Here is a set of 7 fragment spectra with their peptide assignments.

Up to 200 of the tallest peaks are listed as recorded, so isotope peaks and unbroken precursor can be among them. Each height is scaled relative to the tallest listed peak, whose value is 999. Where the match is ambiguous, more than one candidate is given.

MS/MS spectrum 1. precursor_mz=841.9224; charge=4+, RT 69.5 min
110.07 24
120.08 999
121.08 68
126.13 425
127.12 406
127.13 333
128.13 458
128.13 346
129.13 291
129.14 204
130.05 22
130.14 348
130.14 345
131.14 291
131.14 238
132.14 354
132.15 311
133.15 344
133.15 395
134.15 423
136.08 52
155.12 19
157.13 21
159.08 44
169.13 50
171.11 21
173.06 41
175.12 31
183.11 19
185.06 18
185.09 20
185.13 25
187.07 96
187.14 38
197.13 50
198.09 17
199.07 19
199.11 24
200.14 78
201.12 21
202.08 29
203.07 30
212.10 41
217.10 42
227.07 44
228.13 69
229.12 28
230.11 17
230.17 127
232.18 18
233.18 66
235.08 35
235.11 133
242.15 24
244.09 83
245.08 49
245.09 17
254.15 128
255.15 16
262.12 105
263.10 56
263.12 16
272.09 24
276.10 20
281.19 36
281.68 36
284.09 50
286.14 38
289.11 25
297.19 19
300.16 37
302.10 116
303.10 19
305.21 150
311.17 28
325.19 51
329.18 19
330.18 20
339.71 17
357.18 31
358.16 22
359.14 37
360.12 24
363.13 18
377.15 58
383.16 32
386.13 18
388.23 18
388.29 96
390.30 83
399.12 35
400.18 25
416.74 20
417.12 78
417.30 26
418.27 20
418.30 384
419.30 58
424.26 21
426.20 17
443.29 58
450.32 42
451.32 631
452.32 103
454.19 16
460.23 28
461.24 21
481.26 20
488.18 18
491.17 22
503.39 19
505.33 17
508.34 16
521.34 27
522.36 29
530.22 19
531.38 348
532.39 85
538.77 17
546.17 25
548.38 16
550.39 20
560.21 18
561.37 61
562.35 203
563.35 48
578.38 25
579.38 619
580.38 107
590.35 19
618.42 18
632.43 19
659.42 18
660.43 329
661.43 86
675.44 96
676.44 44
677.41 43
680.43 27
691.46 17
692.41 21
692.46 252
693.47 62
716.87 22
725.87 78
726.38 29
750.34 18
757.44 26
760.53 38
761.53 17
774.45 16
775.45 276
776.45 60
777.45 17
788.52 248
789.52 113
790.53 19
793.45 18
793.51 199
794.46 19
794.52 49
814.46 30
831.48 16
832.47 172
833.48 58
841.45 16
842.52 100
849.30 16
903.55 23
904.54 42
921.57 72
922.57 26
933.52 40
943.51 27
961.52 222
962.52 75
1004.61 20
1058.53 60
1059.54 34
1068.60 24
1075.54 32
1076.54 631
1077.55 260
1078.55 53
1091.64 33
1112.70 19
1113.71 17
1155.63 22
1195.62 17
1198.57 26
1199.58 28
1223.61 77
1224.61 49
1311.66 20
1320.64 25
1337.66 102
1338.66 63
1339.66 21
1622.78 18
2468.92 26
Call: (tmtpro)-LLEDGEDFNLGDALDSSNSM(ox)QTIQK(tmtpro)
P(correct): 0.99
Calculated monoisotopic mass: 3363.6637 Da
Bond coverage: 17 of 24
Assignments: 451.32 is y1, 579.38 is y2, 692.46 is y3, 793.51 is y4, 921.57 is y5, 1068.60 is y6, 1155.63 is y7, 418.30 is b1, 531.38 is b2, 660.43 is b3, 775.45 is b4, 832.47 is b5, 961.52 is b6, 1076.54 is b7, 1223.61 is b8, 1337.66 is b9, 1622.78 is b12, 561.37 is y2-H2O, 562.35 is y2-NH3, 281.68 is y2-NH3²⁺, 675.44 is y3-NH3, 903.55 is y5-H2O, 904.54 is y5-NH3, 1004.61 is y6-CH4SO, 1091.64 is y7-CH4SO, 757.44 is b4-H2O, 814.46 is b5-H2O, 943.51 is b6-H2O, 1058.53 is b7-H2O, 1320.64 is b9-NH3, 390.30 is a1, 503.39 is a2, 632.43 is a3, 933.52 is a6, 1195.62 is a8, 157.13 is AL-CO internal, 159.08 is GE-CO internal, 171.11 is LG internal, 173.06 is DG internal, 185.06 is DS-H2O internal, 185.13 is AL internal, 187.07 is GE internal, 200.14 is NL-CO internal, 201.12 is LD-CO internal, 202.08 is SN internal, 203.07 is DS internal, 212.10 is QT-H2O internal, 227.07 is ED-H2O internal, 228.13 is NL internal, 229.12 is LD internal, 230.11 is QT internal, 235.08 is SM(ox) internal, 235.11 is DF-CO internal, 242.15 is IQ internal, 244.09 is GDA internal, 245.08 is ED internal, 262.12 is FN internal, 263.10 is DF internal, 276.10 is M(ox)Q internal, 284.09 is EDG-H2O internal, 286.14 is LGD internal, 289.11 is SSN internal, 300.16 is DAL internal, 302.10 is EDG internal, 357.18 is LGDA internal, 358.16 is LED internal, 363.13 is SM(ox)Q internal, 377.15 is DFN internal, 400.18 is NLGD internal, 417.12 is DGED internal, 120.08 is F immonium, 305.21 is cleaved tag, 126.13 is reporter ion, 127.12 is reporter ion, 127.13 is reporter ion, 128.13 is reporter ion, 128.13 is reporter ion, 129.13 is reporter ion, 129.14 is reporter ion, 130.14 is reporter ion, 130.14 is reporter ion, 131.14 is reporter ion, 131.14 is reporter ion, 132.14 is reporter ion, 132.15 is reporter ion, 133.15 is reporter ion, 133.15 is reporter ion, 134.15 is reporter ion, 121.08 is F immonium iso1, 245.09 is GDA internal iso1, 263.12 is FN internal iso1, 303.10 is EDG internal iso1, 419.30 is b1 iso1, 452.32 is y1 iso1, 532.39 is b2 iso1, 563.35 is y2-NH3 iso1, 580.38 is y2 iso1, 661.43 is b3 iso1, 676.44 is y3-NH3 iso1, 693.47 is y3 iso1, 776.45 is b4 iso1, 777.45 is b4 iso2, 794.52 is y4 iso1, 833.48 is b5 iso1, 922.57 is y5 iso1, 962.52 is b6 iso1, 1059.54 is b7-H2O iso1, 1077.55 is b7 iso1, 1078.55 is b7 iso2, 1224.61 is b8 iso1, 1338.66 is b9 iso1, 1339.66 is b9 iso2

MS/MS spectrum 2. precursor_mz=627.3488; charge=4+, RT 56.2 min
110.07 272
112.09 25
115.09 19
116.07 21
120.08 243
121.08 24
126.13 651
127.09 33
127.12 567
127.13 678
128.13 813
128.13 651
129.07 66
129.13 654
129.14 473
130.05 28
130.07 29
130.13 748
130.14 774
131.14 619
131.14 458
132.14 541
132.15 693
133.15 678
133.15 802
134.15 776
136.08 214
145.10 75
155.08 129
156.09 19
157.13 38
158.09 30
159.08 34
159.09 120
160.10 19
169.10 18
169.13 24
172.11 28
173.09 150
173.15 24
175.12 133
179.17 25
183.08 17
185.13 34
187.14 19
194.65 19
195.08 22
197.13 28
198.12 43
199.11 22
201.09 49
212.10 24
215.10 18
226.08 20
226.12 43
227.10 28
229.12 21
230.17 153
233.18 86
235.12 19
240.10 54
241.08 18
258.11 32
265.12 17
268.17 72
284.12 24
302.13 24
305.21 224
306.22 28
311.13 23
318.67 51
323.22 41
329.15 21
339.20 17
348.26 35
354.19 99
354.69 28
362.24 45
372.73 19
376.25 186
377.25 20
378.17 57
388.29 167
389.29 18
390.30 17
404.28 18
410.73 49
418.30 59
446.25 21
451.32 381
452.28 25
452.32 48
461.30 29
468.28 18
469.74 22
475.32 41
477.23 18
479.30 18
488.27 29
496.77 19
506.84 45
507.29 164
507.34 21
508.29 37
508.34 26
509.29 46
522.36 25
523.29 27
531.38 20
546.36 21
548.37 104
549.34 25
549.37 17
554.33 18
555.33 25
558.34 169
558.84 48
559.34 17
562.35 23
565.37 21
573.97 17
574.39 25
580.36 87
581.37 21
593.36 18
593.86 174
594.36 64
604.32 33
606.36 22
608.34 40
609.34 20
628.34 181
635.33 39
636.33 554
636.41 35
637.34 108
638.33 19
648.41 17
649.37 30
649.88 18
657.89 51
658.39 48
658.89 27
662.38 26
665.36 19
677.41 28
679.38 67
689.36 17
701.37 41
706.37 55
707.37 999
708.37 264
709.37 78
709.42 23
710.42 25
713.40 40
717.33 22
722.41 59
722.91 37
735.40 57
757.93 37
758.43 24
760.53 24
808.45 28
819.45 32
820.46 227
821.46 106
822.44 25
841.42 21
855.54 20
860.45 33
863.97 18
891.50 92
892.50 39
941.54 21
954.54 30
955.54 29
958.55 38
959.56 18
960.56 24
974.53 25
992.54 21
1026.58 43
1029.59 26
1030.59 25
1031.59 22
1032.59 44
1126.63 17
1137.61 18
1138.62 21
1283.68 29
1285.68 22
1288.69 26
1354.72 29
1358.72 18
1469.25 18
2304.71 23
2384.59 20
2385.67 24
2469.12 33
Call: (tmtpro)-AMEALATAEQACK(tmtpro)EK(tmtpro)
P(correct): 0.99
Calculated monoisotopic mass: 2505.3753 Da
Bond coverage: 14 of 14
Assignments: 451.32 is y1, 580.36 is y2, 506.84 is y3²⁺, 558.34 is y4²⁺, 593.86 is y5²⁺, 657.89 is y6²⁺, 722.41 is y7²⁺, 757.93 is y8²⁺, 808.45 is y9²⁺, 376.25 is b1, 507.29 is b2, 636.33 is b3, 707.37 is b4, 820.46 is b5, 891.50 is b6, 992.54 is b7, 562.35 is y2-H2O, 549.34 is y4-H2O²⁺, 649.37 is y6-NH3²⁺, 713.40 is y7-H2O²⁺, 689.36 is b4-H2O, 974.53 is b7-H2O, 348.26 is a1, 479.30 is a2, 608.34 is a3, 679.38 is a4, 145.10 is AT-CO internal, 155.08 is AT-H2O internal, 157.13 is AL-CO internal, 173.09 is AT internal, 183.08 is EA-H2O internal, 185.13 is AL internal, 201.09 is EA internal, 240.10 is EQ-H2O internal, 258.11 is EQ internal, 284.12 is TAE-H2O internal, 302.13 is TAE internal, 311.13 is AEQ-H2O internal, 329.15 is AEQ internal, 665.36 is CK(tmtpro)E internal, 305.21 is cleaved tag, 126.13 is reporter ion, 127.12 is reporter ion, 127.13 is reporter ion, 128.13 is reporter ion, 128.13 is reporter ion, 129.13 is reporter ion, 129.14 is reporter ion, 130.13 is reporter ion, 130.14 is reporter ion, 131.14 is reporter ion, 131.14 is reporter ion, 132.14 is reporter ion, 132.15 is reporter ion, 133.15 is reporter ion, 133.15 is reporter ion, 134.15 is reporter ion, 156.09 is AT-H2O internal iso1, 306.22 is cleaved tag iso1, 377.25 is b1 iso1, 452.32 is y1 iso1, 507.34 is y3²⁺ iso1, 508.29 is b2 iso1, 558.84 is y4²⁺ iso1, 559.34 is y4²⁺ iso2, 581.37 is y2 iso1, 594.36 is y5²⁺ iso1, 609.34 is a3 iso1, 637.34 is b3 iso1, 638.33 is b3 iso2, 649.88 is y6-NH3²⁺ iso1, 658.39 is y6²⁺ iso1, 658.89 is y6²⁺ iso2, 708.37 is b4 iso1, 709.37 is b4 iso2, 722.91 is y7²⁺ iso1, 758.43 is y8²⁺ iso1, 821.46 is b5 iso1, 892.50 is b6 iso1

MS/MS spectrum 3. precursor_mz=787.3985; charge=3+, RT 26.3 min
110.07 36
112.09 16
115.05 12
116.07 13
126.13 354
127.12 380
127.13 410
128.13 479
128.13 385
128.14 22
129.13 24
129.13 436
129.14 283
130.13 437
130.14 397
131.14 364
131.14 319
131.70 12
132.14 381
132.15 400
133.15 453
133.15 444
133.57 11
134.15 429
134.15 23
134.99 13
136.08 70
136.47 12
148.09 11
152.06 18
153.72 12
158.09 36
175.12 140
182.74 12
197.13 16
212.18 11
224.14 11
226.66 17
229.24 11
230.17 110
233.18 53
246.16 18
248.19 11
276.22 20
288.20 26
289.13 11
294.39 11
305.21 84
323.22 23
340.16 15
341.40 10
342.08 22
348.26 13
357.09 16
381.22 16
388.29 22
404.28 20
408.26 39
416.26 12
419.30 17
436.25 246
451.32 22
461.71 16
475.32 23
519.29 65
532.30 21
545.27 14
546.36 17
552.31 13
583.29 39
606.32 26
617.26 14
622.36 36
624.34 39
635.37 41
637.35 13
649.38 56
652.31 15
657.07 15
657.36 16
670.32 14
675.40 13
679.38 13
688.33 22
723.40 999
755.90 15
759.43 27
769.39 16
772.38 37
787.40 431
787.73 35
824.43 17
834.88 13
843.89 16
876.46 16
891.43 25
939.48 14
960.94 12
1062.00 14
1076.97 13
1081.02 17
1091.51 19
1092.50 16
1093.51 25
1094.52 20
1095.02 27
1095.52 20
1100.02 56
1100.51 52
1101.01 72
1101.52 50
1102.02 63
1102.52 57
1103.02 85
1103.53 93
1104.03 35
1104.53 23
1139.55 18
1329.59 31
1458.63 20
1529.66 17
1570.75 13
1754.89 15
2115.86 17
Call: (tmtpro)-VAAERAESCGSGNSTGYQIR
P(correct): 0.90
Calculated monoisotopic mass: 2359.1511 Da
Bond coverage: 12 of 19
Assignments: 175.12 is y1, 288.20 is y2, 824.43 is y7, 1139.55 is y11, 1329.59 is y13, 1458.63 is y14, 1529.66 is y15, 404.28 is b1, 475.32 is b2, 546.36 is b3, 675.40 is b4, 891.43 is b16²⁺, 158.09 is y1-NH3, 834.88 is y16-NH3²⁺, 112.09 is R-NH3 immonium, 136.08 is Y immonium, 305.21 is cleaved tag, 126.13 is reporter ion, 127.12 is reporter ion, 127.13 is reporter ion, 128.13 is reporter ion, 128.13 is reporter ion, 128.14 is reporter ion, 129.13 is reporter ion, 129.13 is reporter ion, 129.14 is reporter ion, 130.13 is reporter ion, 130.14 is reporter ion, 131.14 is reporter ion, 131.14 is reporter ion, 132.14 is reporter ion, 132.15 is reporter ion, 133.15 is reporter ion, 133.15 is reporter ion, 134.15 is reporter ion, 134.15 is reporter ion

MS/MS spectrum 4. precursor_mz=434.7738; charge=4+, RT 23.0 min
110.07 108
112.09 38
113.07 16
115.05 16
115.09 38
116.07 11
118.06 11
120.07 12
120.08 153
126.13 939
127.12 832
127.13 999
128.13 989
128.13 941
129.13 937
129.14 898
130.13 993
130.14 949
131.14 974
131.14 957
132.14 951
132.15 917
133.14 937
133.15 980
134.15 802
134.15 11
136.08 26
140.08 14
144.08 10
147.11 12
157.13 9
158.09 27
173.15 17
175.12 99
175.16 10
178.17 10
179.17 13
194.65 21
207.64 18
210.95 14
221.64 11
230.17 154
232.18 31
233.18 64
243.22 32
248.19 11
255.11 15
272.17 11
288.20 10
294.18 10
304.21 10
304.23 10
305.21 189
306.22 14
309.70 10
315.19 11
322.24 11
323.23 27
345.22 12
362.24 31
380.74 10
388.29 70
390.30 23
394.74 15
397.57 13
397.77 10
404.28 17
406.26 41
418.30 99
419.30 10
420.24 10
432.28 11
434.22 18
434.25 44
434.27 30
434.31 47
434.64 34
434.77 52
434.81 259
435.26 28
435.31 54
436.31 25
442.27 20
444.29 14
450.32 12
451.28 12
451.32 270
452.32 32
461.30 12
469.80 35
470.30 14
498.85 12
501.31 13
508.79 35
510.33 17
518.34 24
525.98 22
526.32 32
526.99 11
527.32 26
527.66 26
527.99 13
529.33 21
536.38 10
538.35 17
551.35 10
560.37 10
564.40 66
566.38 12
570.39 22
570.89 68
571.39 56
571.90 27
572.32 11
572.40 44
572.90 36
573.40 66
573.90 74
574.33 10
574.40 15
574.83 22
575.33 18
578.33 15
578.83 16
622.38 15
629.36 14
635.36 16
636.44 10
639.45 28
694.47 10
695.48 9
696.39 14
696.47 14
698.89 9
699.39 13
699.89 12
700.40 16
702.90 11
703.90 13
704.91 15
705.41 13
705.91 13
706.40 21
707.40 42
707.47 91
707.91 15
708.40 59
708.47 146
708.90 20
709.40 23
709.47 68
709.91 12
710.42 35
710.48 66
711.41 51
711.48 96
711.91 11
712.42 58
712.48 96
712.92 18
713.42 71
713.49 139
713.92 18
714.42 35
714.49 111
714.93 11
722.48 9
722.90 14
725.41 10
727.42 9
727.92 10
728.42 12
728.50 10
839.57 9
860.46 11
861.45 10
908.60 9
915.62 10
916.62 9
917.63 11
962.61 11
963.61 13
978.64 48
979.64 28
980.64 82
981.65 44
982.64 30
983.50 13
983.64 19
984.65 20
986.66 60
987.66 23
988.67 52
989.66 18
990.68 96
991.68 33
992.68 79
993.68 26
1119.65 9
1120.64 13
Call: (tmtpro)-RGQAALDRLK(tmtpro)
P(correct): 0.90
Calculated monoisotopic mass: 1735.0714 Da
Bond coverage: 7 of 9
Assignments: 451.32 is y1, 564.40 is y2, 510.33 is y6²⁺, 518.34 is b2, 394.74 is b5²⁺, 451.28 is b6²⁺, 508.79 is b7²⁺, 501.31 is b2-NH3, 629.36 is b3-NH3, 315.19 is b3-NH3²⁺, 700.40 is b4-NH3, 442.27 is b6-H2O²⁺, 578.33 is b8-NH3²⁺, 434.77 is prec⁴⁺, 112.09 is R-NH3 immonium, 305.21 is cleaved tag, 126.13 is reporter ion, 127.12 is reporter ion, 127.13 is reporter ion, 128.13 is reporter ion, 128.13 is reporter ion, 129.13 is reporter ion, 129.14 is reporter ion, 130.13 is reporter ion, 130.14 is reporter ion, 131.14 is reporter ion, 131.14 is reporter ion, 132.14 is reporter ion, 132.15 is reporter ion, 133.14 is reporter ion, 133.15 is reporter ion, 134.15 is reporter ion, 134.15 is reporter ion, 306.22 is cleaved tag iso1, 452.32 is y1 iso1, 578.83 is b8-NH3²⁺ iso1

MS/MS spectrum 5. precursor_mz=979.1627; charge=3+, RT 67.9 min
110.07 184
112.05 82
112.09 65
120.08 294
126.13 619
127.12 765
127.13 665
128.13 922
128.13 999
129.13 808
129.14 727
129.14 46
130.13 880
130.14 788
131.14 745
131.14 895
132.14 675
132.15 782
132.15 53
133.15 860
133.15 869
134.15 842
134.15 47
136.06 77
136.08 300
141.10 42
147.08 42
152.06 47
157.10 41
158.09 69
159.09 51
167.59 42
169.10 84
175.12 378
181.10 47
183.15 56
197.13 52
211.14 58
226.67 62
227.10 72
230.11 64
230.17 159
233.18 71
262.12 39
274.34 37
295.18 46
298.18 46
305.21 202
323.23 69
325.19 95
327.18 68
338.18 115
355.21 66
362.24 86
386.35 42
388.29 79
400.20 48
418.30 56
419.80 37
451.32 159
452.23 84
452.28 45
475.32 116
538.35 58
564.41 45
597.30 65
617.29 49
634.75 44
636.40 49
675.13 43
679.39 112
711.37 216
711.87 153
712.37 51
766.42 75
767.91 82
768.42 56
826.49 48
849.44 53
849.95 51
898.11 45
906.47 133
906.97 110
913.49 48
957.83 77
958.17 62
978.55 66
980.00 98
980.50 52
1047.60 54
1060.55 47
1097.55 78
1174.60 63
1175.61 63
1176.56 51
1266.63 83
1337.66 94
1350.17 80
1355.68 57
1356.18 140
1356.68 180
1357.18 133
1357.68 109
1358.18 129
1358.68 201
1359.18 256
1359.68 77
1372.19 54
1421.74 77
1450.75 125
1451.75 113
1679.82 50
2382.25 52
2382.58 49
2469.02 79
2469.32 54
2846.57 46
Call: (tmtpro)-GLPYRATENDIYNFFSPLNPM(ox)R
P(correct): 0.90
Calculated monoisotopic mass: 2934.4659 Da
Bond coverage: 7 of 21
Assignments: 175.12 is y1, 362.24 is b1, 475.32 is b2, 1421.74 is b10, 711.37 is b10²⁺, 767.91 is b11²⁺, 849.44 is b12²⁺, 906.47 is b13²⁺, 158.09 is y1-NH3, 355.21 is y3-CH4SO, 679.39 is y6-CH4SO, 766.42 is y7-CH4SO, 913.49 is y8-CH4SO, 1060.55 is y9-CH4SO, 1174.60 is y10-CH4SO, 1337.66 is y11-CH4SO, 1450.75 is y12-CH4SO, 1679.82 is y14-CH4SO, 1372.19 is b21-H2O²⁺, 957.83 is prec-CH4SO³⁺, 298.18 is SPL internal, 325.19 is PLN internal, 112.09 is R-NH3 immonium, 120.08 is F immonium, 136.08 is Y immonium, 305.21 is cleaved tag, 126.13 is reporter ion, 127.12 is reporter ion, 127.13 is reporter ion, 128.13 is reporter ion, 128.13 is reporter ion, 129.13 is reporter ion, 129.14 is reporter ion, 129.14 is reporter ion, 130.13 is reporter ion, 130.14 is reporter ion, 131.14 is reporter ion, 131.14 is reporter ion, 132.14 is reporter ion, 132.15 is reporter ion, 132.15 is reporter ion, 133.15 is reporter ion, 133.15 is reporter ion, 134.15 is reporter ion, 134.15 is reporter ion, 711.87 is b10²⁺ iso1, 712.37 is b10²⁺ iso2, 768.42 is b11²⁺ iso1, 849.95 is b12²⁺ iso1, 906.97 is b13²⁺ iso1, 958.17 is prec-CH4SO³⁺ iso1, 1175.61 is y10-CH4SO iso1, 1451.75 is y12-CH4SO iso1

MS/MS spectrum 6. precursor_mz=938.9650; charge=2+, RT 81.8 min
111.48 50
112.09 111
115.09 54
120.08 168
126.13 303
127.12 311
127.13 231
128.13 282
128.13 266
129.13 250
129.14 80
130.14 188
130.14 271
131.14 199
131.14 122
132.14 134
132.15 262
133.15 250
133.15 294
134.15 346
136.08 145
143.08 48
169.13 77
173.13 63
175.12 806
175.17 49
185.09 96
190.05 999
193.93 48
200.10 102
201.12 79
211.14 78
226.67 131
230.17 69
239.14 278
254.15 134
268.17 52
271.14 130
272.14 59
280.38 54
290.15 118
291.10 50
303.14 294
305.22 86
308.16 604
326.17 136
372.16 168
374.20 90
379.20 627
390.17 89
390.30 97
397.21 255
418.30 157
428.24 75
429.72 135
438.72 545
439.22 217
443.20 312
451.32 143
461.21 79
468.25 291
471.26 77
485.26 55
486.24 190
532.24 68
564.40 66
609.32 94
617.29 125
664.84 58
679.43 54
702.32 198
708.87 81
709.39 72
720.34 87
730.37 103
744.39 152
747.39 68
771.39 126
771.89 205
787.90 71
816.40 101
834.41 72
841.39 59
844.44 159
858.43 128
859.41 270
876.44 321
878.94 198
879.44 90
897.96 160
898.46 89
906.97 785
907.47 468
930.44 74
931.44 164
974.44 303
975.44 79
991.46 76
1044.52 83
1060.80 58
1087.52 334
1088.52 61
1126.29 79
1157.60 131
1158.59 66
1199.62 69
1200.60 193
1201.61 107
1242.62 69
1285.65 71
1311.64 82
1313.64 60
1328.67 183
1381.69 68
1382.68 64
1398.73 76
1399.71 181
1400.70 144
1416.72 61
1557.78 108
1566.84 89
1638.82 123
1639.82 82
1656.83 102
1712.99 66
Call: (ac)-M(ox)ISAAQLLDELMGRDR
P(correct): 0.99
Calculated monoisotopic mass: 1875.9183 Da
Bond coverage: 11 of 15
Assignments: 175.12 is y1, 290.15 is y2, 747.39 is y6, 876.44 is y7, 991.46 is y8, 609.32 is y10²⁺, 1416.72 is y12, 708.87 is y12²⁺, 744.39 is y13²⁺, 787.90 is y14²⁺, 844.44 is y15²⁺, 190.05 is b1, 303.14 is b2, 390.17 is b3, 461.21 is b4, 532.24 is b5, 272.14 is y2-H2O, 428.24 is y3-H2O, 485.26 is y4-H2O, 486.24 is y4-NH3, 617.29 is y5-NH3, 730.37 is y6-NH3, 858.43 is y7-H2O, 859.41 is y7-NH3, 974.44 is y8-NH3, 1087.52 is y9-NH3, 1199.62 is y10-H2O, 1200.60 is y10-NH3, 1328.67 is y11-NH3, 664.84 is y11-NH3²⁺, 1398.73 is y12-H2O, 1399.71 is y12-NH3, 1557.78 is y14-NH3, 239.14 is b2-CH4SO, 326.17 is b3-CH4SO, 372.16 is b3-H2O, 397.21 is b4-CH4SO, 443.20 is b4-H2O, 468.25 is b5-CH4SO, 709.39 is b7-CH4SO, 1638.82 is b15-CH4SO, 906.97 is prec-CH4SO²⁺, 115.09 is AA-CO internal, 143.08 is AA internal, 173.13 is IS-CO internal, 200.10 is AQ internal, 201.12 is IS internal, 271.14 is AAQ internal, 112.09 is R-NH3 immonium, 126.13 is reporter ion, 127.12 is reporter ion, 127.13 is reporter ion, 128.13 is reporter ion, 128.13 is reporter ion, 129.13 is reporter ion, 129.14 is reporter ion, 130.14 is reporter ion, 130.14 is reporter ion, 131.14 is reporter ion, 131.14 is reporter ion, 132.14 is reporter ion, 132.15 is reporter ion, 133.15 is reporter ion, 133.15 is reporter ion, 134.15 is reporter ion, 907.47 is prec-CH4SO²⁺ iso1, 975.44 is y8-NH3 iso1, 1088.52 is y9-NH3 iso1, 1201.61 is y10-NH3 iso1, 1400.70 is y12-NH3 iso1, 1639.82 is b15-CH4SO iso1

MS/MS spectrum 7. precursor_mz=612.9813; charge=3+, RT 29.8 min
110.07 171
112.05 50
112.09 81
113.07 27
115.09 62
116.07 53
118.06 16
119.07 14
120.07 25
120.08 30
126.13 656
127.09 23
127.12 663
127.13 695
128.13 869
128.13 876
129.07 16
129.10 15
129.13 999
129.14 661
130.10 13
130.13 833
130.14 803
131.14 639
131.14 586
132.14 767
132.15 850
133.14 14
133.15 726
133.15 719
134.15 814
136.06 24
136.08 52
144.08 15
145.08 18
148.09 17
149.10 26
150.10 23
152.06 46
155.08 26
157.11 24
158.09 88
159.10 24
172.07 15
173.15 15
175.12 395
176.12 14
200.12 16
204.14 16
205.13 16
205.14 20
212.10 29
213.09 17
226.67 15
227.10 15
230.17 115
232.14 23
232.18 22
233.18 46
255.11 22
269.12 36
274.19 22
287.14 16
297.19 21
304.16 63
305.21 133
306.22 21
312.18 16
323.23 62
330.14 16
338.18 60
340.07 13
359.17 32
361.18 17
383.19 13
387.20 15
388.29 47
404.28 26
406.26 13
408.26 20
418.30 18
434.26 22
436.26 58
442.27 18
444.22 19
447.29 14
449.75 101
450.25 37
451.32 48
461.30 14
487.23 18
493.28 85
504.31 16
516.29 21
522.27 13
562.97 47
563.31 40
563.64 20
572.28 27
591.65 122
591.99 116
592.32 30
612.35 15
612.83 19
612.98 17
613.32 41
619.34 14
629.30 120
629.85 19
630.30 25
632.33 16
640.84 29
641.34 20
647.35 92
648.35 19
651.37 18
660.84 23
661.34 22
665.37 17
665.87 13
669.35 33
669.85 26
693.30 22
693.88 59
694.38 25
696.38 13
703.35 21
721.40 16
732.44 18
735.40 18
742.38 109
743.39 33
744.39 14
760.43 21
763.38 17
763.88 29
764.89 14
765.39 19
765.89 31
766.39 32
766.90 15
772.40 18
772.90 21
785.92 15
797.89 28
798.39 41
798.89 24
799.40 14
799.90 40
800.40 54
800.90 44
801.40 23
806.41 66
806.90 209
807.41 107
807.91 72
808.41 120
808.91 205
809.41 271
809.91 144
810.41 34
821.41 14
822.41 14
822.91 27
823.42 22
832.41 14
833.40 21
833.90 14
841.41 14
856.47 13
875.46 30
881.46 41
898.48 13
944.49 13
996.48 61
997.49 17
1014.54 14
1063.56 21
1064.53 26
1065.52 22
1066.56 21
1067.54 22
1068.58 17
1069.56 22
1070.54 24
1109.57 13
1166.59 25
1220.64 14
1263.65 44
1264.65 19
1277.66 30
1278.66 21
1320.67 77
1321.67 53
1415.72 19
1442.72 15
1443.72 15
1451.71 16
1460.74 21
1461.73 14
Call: (tmtpro)-MGPGIDRLGGAGM(ox)ER
P(correct): 0.99
Calculated monoisotopic mass: 1835.9307 Da
Bond coverage: 12 of 14
Assignments: 175.12 is y1, 304.16 is y2, 693.30 is y7, 436.26 is b1, 493.28 is b2, 647.35 is b4, 760.43 is b5, 875.46 is b6, 516.29 is b7²⁺, 629.85 is b10²⁺, 665.37 is b11²⁺, 693.88 is b12²⁺, 157.11 is y1-H2O, 158.09 is y1-NH3, 287.14 is y2-NH3, 387.20 is y3-CH4SO, 444.22 is y4-CH4SO, 572.28 is y6-CH4SO, 629.30 is y7-CH4SO, 742.38 is y8-CH4SO, 898.48 is y9-CH4SO, 1014.54 is b7-NH3, 822.91 is b14-H2O²⁺, 408.26 is a1, 732.44 is a5, 591.65 is prec-CH4SO³⁺, 612.98 is prec³⁺, 112.09 is R-NH3 immonium, 305.21 is cleaved tag, 126.13 is reporter ion, 127.12 is reporter ion, 127.13 is reporter ion, 128.13 is reporter ion, 128.13 is reporter ion, 129.13 is reporter ion, 129.14 is reporter ion, 130.13 is reporter ion, 130.14 is reporter ion, 131.14 is reporter ion, 131.14 is reporter ion, 132.14 is reporter ion, 132.15 is reporter ion, 133.14 is reporter ion, 133.15 is reporter ion, 133.15 is reporter ion, 134.15 is reporter ion, 176.12 is y1 iso1, 306.22 is cleaved tag iso1, 591.99 is prec-CH4SO³⁺ iso1, 592.32 is prec-CH4SO³⁺ iso2, 630.30 is y7-CH4SO iso1, 648.35 is b4 iso1, 665.87 is b11²⁺ iso1, 694.38 is b12²⁺ iso1, 743.39 is y8-CH4SO iso1, 744.39 is y8-CH4SO iso2, 823.42 is b14-H2O²⁺ iso1

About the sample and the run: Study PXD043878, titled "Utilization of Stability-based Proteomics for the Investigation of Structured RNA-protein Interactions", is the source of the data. Sampled organism(s): Homo sapiens. Recorded for this sample: strain: LNCaP; material: nuclear lysate. Peptides were produced with trypsin as the protease. Instrument = Orbitrap Exploris 480; fragmentation = HCD.